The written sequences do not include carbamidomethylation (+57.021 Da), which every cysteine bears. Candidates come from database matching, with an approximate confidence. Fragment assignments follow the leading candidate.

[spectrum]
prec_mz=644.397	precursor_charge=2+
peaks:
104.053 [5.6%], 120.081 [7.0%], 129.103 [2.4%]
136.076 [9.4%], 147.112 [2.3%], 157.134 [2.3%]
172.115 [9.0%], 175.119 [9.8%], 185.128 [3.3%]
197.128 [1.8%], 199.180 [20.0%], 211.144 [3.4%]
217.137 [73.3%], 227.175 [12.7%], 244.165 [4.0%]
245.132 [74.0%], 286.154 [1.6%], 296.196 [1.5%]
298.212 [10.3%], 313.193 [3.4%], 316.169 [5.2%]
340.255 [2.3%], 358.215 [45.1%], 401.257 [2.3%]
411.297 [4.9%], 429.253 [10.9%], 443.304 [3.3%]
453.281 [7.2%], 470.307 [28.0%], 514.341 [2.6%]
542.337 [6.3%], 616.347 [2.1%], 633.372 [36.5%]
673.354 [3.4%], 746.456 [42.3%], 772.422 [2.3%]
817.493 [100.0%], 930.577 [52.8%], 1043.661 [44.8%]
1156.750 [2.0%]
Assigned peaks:
* 175.12 = y1 +R
* 470.31 = y4 +PVV
* 633.37 = y5 +Y
* 746.46 = y6 +L
* 817.49 = y7 +A
* 930.58 = y8 +I
* 1043.66 = y9 +L
* 1156.75 = y10 +I
* 245.13 = b2 +MI
* 358.22 = b3 +L
* 542.34 = b5 +IA
* 616.35 = y5-NH3
* 217.14 = a2
* 514.34 = a5
* 157.13 = internal IA-CO
* 185.13 = internal IA
* 197.13 = internal PV
* 199.18 = internal IL-CO
* 227.18 = internal IL
* 296.20 = internal PVV
* 298.21 = internal LIA
* 411.30 = internal ILIA
* 104.05 = Imm-M
* 136.08 = Imm-Y
Likeliest peptide: MILIALYPVVR (very high)
Modifications: none
Monoisotopic mass: 1286.7785 Da
Matched intensity: 89%
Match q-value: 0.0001

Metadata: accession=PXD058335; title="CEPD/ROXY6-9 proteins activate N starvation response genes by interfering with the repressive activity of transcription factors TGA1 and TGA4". The sample is from Arabidopsis thaliana. Sample details: strain: Col-0; material: root; treatment: biotin 150 µM, 1 h; extract: streptavidin pull-down of biotinylated proteins. The enzyme used for digestion was trypsin. Spectra from Q Exactive HF. Fragment peaks have been charge-reduced to 1+ wherever their charge could be determined.